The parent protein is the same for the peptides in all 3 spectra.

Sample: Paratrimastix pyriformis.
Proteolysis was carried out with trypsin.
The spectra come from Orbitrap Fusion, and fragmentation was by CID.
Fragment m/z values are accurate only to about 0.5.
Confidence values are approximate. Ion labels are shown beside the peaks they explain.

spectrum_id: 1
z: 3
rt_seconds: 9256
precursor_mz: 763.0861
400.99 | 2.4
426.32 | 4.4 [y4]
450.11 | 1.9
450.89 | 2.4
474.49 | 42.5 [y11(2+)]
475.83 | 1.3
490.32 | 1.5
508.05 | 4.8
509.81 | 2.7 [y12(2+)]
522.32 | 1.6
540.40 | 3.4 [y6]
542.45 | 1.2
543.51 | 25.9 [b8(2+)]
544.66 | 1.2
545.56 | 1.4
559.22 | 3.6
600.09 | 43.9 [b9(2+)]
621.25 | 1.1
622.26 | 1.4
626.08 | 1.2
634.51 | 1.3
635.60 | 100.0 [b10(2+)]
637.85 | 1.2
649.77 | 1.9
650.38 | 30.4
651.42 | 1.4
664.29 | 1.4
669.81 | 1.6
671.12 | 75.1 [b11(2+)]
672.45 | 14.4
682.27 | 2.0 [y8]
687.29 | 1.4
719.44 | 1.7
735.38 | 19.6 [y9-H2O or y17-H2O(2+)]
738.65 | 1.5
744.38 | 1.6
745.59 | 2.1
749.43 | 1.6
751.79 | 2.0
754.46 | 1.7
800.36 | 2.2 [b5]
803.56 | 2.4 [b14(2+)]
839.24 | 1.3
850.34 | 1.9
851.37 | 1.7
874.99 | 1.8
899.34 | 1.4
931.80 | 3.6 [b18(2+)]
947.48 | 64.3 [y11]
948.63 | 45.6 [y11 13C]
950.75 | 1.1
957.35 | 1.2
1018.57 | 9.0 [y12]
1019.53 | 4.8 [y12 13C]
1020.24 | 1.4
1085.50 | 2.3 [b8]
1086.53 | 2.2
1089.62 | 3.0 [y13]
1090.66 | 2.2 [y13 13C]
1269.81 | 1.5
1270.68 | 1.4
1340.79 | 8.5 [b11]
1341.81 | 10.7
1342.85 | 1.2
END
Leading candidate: [+229.1629]-EWAALVDALAAPPAAAGGPPGR
Confidence: 99%
Also possible: none close

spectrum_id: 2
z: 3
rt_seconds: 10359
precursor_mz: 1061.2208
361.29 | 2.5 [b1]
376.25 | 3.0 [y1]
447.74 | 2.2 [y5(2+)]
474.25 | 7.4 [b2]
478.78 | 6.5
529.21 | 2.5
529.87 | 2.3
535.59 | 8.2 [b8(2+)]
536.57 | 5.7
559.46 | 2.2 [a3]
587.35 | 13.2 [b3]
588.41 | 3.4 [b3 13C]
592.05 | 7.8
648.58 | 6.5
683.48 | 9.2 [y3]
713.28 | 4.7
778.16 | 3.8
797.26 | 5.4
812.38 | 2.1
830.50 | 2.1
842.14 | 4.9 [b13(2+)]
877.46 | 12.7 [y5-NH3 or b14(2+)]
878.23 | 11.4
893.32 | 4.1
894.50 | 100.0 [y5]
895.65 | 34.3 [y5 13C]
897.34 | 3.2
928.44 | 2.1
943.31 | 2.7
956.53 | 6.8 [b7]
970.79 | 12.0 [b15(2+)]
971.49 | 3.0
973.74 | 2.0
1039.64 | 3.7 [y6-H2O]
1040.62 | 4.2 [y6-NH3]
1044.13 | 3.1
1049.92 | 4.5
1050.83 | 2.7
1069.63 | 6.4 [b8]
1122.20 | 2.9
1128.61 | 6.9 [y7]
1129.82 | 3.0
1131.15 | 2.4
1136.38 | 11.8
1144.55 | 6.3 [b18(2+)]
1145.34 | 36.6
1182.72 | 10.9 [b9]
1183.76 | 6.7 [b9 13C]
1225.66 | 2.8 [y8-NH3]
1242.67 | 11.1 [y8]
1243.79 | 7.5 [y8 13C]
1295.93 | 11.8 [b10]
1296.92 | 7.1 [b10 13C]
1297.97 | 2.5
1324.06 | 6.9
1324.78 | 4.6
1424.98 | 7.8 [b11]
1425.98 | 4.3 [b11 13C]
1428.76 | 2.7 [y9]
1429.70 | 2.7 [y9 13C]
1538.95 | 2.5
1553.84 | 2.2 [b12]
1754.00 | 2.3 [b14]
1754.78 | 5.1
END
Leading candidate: [+229.1629]-MILPSNALLLEEEAWNAYPNFC[+57.0215]K[+229.1629]
Confidence: 99%
Also possible: none close

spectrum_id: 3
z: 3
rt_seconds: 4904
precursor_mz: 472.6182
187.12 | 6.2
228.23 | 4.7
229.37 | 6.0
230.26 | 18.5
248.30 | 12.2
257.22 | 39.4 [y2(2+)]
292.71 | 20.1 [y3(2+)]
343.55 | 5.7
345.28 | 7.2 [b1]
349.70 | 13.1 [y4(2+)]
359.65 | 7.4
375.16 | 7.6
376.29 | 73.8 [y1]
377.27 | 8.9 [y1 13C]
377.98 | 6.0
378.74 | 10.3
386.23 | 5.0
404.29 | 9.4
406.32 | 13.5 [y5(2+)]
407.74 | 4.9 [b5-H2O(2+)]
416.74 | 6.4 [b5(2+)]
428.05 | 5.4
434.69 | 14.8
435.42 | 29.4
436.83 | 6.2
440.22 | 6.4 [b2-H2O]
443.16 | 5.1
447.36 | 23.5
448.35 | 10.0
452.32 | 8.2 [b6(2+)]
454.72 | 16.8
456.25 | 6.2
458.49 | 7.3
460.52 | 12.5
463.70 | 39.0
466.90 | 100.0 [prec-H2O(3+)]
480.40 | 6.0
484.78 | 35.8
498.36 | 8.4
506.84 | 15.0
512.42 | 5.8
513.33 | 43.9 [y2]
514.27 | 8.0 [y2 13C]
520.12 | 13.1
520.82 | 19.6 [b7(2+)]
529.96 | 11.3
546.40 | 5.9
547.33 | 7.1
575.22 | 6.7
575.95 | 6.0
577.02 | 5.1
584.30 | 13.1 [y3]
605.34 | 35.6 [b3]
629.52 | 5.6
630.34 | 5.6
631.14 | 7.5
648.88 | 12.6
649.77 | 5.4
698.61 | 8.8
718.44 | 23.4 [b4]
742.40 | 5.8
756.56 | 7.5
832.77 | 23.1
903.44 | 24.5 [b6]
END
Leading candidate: [+229.1629]-DIFLNAHK[+229.1629]
Confidence: 99%
Also possible: none close

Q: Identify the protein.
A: Dynein heavy chain, cytoplasmic (PAPYR_1884, A0ABQ8UVI2).